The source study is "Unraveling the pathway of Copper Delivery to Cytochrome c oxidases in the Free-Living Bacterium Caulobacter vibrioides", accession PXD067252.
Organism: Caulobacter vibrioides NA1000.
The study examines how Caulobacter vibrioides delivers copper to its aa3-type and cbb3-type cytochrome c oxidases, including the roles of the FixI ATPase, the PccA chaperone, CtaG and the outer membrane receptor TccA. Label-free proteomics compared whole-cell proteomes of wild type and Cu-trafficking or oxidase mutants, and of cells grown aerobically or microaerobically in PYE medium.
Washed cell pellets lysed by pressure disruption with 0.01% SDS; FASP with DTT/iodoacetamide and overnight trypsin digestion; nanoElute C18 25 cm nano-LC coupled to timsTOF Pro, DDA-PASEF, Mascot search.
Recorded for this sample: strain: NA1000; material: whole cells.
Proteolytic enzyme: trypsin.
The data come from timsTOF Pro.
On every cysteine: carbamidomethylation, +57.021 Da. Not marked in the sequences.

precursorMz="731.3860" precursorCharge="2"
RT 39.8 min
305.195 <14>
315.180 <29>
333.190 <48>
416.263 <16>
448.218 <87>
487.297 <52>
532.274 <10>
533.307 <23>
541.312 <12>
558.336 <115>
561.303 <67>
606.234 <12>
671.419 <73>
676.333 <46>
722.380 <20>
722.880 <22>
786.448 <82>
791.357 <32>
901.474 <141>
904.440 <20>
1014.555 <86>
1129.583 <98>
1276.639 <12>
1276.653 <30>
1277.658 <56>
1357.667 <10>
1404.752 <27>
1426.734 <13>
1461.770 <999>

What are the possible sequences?
* GKFDLDDLAAQLR	99%

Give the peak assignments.
a3: 305.195
b3-H2O: 315.180
b3: 333.190
y3: 416.263
b4: 448.218
y4: 487.297
a5: 533.307
y5-NH3: 541.312
y5: 558.336
b5: 561.303
y6: 671.419
b6: 676.333
precursor-H2O++: 722.380
precursor-NH3++: 722.880
y7: 786.448
b7: 791.357
y8: 901.474
b8: 904.440
y9: 1014.555
y10: 1129.583
y11: 1276.653
y12: 1404.752
precursor: 1461.770

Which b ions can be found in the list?
b3, b4, b5, b6, b7 and b8.

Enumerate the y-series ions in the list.
y3, y4, y5, y6, y7, y8, y9, y10, y11 and y12.